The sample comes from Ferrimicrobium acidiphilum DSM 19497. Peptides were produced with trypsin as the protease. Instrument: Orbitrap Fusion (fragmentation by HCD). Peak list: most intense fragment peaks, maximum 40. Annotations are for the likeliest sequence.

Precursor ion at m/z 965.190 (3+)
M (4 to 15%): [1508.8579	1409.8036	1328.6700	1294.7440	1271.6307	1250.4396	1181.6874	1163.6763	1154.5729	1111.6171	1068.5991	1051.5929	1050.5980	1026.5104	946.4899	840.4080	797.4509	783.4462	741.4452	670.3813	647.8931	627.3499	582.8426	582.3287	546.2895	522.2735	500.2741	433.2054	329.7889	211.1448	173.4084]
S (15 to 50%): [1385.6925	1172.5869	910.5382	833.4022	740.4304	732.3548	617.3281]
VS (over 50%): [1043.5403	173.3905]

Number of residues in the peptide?
The peptide has 29 residues.

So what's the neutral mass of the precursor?
A neutral mass of 2892.548 Da follows from (m/z − 1.00728) × 3.

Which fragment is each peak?
433.2054 [y4], 546.2895 [y5 +L], 617.3281 [y6 +A], 732.3548 [y7 +N[Deamidated]], 833.4022 [y8 +T], 946.4899 [y9 +L], 1043.5403 [y10 +P], 522.2735 [y10 2+], 1172.5869 [y11 +Q[Deamidated]], 1328.6700 [y13 +GV], 1385.6925 [y14 +G], 627.3499 [b6], 740.4304 [b7 +L], 797.4509 [b8 +G], 910.5382 [b9 +L], 1068.5991 [b11 +GT], 1181.6874 [b12 +I], 1409.8036 [b14 +LD], 1508.8579 [b15 +V], 1026.5104 [y10-NH3], 1154.5729 [y11-H2O], 1050.5980 [b11-H2O], 1051.5929 [b11-NH3], 1163.6763 [b12-H2O], 211.1448 [internal PL]

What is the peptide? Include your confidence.
LGQSQLLGLGTILDVGGVQ[Deamidated]PLTN[Deamidated]ALNDGK
Conf.: 0.99

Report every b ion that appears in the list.
b6, b7, b8, b9, b11, b12, b14 and b15.

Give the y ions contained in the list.
y4, y5, y6, y7, y8, y9, y10, y11, y13 and y14.